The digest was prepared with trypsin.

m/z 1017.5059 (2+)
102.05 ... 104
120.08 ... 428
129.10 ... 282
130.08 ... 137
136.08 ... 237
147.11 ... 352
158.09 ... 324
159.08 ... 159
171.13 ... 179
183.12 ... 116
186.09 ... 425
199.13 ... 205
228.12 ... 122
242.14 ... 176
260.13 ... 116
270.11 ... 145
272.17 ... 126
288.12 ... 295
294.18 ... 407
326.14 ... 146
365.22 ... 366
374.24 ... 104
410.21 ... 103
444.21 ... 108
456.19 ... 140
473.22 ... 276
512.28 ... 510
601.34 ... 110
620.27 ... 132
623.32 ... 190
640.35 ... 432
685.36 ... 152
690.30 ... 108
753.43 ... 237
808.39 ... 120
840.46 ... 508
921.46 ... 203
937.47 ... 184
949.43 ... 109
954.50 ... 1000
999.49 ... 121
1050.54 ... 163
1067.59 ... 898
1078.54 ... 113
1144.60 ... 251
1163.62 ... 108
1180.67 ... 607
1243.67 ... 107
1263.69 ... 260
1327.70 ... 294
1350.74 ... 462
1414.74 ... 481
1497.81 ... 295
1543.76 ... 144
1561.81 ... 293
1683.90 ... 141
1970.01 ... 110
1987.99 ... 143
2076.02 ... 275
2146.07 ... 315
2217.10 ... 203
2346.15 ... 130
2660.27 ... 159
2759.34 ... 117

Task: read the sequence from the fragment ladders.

The precursor sits at m/z 1017.5059 with charge 2+, so the neutral mass is 2032.997 Da.

y series, read from the C-terminus, beginning at water plus a proton (19.018):
y1 147.11: +128.09 = K
y2 294.18: +147.07 = F
y3 365.22: +71.04 = A
y4 512.28: +147.06 = F
y5 640.35: +128.07 = Q
y6 753.43: +113.08 = L/I
y7 840.46: +87.03 = S
y8 954.50: +114.04 = N
y9 1067.59: +113.09 = L/I
y10 1180.67: +113.08 = L/I
y11 1327.70: +147.03 = M(+15.99)
y12 1414.74: +87.04 = S
y13 1561.81: +147.07 = F
From the final y ion to the whole peptide (MH+): 472.19 = residues not identified by this step

b series, read from the N-terminus, beginning at a proton (1.007):
b2 186.09: +185.08 = a gap consistent with A + N, or G + Q
b ion 620.27: +434.18 = residues not identified by this step

The complement of y 1561.81 lies 287.11 from b 186.09: a gap consistent with T + W

Partial sequence: {185.08}{287.11}FSM(ox)LLNSLQFAFK. Each L may be isoleucine.

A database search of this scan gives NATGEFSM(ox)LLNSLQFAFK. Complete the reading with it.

Gap 185.08 -> NA (185.080)
Gap 287.11 -> TGE (287.112)
Calculated mass 2032.993 Da; observed 2032.997 Da.

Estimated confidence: very high
Peak annotations: 147.11 [y1], 294.18 [y2], 365.22 [y3], 512.28 [y4], 640.35 [y5], 753.43 [y6], 840.46 [y7], 954.50 [y8], 1067.59 [y9], 1180.67 [y10], 1327.70 [y11], 1414.74 [y12], 1561.81 [y13], 186.09 [b2], 620.27 [b6], 623.32 [y5-NH3], 937.47 [y8-NH3], 1350.74 [y12-CH4SO], 1497.81 [y13-CH4SO], 270.11 [b3-NH3], 326.14 [b4-H2O], 158.09 [a2], 159.08 [internal TG], 288.12 [internal TGE], 120.08 [F immonium]